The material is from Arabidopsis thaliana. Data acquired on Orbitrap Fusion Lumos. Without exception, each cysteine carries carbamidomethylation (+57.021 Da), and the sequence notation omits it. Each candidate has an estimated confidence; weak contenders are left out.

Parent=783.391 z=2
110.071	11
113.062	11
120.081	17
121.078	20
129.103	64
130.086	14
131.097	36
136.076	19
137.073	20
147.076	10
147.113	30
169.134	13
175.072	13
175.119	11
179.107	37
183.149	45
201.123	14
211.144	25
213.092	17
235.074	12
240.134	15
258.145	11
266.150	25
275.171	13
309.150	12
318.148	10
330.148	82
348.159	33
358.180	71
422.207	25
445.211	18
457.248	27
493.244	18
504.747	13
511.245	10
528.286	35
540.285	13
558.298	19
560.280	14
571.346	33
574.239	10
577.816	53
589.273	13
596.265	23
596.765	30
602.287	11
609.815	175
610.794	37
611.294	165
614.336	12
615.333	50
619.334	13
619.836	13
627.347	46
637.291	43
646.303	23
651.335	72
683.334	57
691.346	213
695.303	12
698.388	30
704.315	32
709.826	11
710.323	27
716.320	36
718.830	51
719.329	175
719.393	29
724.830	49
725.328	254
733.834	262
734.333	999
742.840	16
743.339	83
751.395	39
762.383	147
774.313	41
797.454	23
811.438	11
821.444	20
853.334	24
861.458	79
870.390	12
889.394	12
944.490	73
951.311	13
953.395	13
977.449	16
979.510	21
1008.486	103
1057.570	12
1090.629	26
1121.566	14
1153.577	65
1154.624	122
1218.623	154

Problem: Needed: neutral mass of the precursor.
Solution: 1564.767 Da, from (m/z − 1.00728) × 2.

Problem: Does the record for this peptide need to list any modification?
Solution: Yes. Modification entry: oxidation on M3, oxidation on M6 and oxidation on M12.

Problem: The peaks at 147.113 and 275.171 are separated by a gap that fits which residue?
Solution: The residue matching the gap of 128.058 is glutamine (Q), residue mass 128.059.

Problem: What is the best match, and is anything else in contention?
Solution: ISM[+15.9949]PIM[+15.9949]VAPTAM[+15.9949]QK
Estimated probability: 0.99
Close rivals: n/a

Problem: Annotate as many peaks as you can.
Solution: {"147.113": "y1", "275.171": "y2", "422.207": "y3", "493.244": "y4", "691.346": "y6", "762.383": "y7", "861.458": "y8", "1008.486": "y9", "504.747": "y9^2", "1121.566": "y10", "1218.623": "y11", "609.815": "y11^2", "683.334": "y12^2", "201.123": "b2", "348.159": "b3", "445.211": "b4", "558.298": "b5", "129.103": "y1-18", "130.086": "y1-17", "258.145": "y2-17", "627.347": "y6-64", "698.388": "y7-64", "797.454": "y8-64", "944.490": "y9-64", "1057.570": "y10-64", "1154.624": "y11-64", "577.816": "y11-64^2", "651.335": "y12-64^2", "330.148": "b3-18", "540.285": "b5-18", "811.438": "b8-64", "751.395": "prec-64^2", "318.148": "internal M[+15.9949]VA", "358.180": "internal M[+15.9949]PI", "457.248": "internal PIM[+15.9949]V", "528.286": "internal PIM[+15.9949]VA"}

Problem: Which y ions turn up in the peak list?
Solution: y1, y2, y3, y4, y6, y7, y8, y9, y10, y11 and y12.